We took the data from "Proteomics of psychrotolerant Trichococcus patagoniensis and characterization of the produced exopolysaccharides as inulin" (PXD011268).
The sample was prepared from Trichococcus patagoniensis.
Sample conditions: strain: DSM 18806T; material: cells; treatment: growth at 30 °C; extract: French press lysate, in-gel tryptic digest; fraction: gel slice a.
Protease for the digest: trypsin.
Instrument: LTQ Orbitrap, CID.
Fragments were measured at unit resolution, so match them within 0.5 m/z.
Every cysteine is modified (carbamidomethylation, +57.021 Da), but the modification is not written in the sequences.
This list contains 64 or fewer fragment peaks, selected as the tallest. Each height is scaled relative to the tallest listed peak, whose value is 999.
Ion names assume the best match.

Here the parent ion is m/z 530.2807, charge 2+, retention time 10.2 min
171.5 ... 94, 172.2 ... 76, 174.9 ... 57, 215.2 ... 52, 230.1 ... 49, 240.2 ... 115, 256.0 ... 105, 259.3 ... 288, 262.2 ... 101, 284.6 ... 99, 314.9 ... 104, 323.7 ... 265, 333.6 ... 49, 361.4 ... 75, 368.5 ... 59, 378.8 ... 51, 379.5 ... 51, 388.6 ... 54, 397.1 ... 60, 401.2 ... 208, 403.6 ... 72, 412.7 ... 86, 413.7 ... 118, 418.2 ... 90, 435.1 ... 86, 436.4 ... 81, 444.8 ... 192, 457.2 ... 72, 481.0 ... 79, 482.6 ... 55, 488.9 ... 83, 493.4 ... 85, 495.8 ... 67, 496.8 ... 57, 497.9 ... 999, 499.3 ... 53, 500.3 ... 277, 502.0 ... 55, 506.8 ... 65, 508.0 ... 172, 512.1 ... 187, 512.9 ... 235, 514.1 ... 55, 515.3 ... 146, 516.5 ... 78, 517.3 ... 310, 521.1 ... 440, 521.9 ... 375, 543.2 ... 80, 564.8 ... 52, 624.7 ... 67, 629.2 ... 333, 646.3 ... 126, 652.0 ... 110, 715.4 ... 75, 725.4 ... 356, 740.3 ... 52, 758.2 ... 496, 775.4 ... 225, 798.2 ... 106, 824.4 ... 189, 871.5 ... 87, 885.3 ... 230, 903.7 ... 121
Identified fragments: 174.9 y1 +R, 262.2 y2 +S, 418.2 y3 +R, 517.3 y4 +V, 259.3 y4++, 646.3 y5 +E, 323.7 y5++, 775.4 y6 +E, 444.8 y7++ +I, 543.2 b5, 798.2 b7 +VR, 885.3 b8 +S, 401.2 y3-NH3, 499.3 y4-H2O, 500.3 y4-NH3, 629.2 y5-NH3, 871.5 y7-NH3, 397.1 b4-NH3, 521.1 p-H2O++
ID: GNIEEVRSR - 99%
Modifications: none | Error: -0.0 ppm | Bond coverage: 7 of 8 | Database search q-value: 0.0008 | Protein match: Glutamine--fructose-6-phosphate aminotransferase [isomerizing] (glmS, A0A2T5INW7) | Location: 529-537 | Organism: Trichococcus patagoniensis | Order taken from the database: G1-N2